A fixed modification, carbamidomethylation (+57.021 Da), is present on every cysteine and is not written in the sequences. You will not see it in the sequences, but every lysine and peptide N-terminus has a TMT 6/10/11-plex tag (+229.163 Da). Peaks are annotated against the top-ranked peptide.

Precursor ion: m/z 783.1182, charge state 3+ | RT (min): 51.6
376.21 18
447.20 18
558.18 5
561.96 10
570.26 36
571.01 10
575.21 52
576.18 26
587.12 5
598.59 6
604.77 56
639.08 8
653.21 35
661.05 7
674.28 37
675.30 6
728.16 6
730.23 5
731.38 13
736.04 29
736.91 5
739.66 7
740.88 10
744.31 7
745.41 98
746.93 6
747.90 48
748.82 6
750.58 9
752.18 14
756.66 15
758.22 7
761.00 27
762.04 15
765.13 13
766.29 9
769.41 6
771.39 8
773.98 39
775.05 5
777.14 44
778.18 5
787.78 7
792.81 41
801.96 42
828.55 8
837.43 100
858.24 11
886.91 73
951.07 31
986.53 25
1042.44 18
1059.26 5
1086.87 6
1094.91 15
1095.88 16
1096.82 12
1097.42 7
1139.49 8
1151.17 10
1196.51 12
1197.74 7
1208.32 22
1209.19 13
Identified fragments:
y1 +K	376.21
y2 +A	447.20
y3 +Q	575.21
y4 +V	674.28
y6 +LA	858.24
y8 +PS	1042.44
y9 +P	1139.49
y9^2	570.26
y10 +G	1196.51
y10^2	598.59
b1 +K	587.12
b6	1208.32
b6^2	604.77
b7^2 +P	653.21
b10^2 +PSL	801.96
b11^2 +A	837.43
b12^2 +V	886.91
b13^2 +Q	951.07
b14^2 +A	986.53
y3-NH3	558.18
b10-H2O^2	792.81
b11-H2O^2	828.55
y5 or b9^2	745.41
parent-H2O^3	777.14
y3 isotope	576.18
y4 isotope	675.30
b6 isotope	1209.19
Leading candidate: KFECQGPPSLAVQAK
Conf.: 99%
Alternative assignments: n/a
Molecular formula: C97[13C]12H178N23[15N]3O28S
Matched intensity: 66%
Backbone bonds with an ion: 10 of 14
Protein: Slit homolog 1 protein (Slit1, Q80TR4)
Position in protein: 911-925

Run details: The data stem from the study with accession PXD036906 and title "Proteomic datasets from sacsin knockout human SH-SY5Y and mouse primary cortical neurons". Material from Mus musculus was analysed. The sample was digested using trypsin. The fragments were produced by CID. The fragment scans are low resolution (about ±0.5 m/z).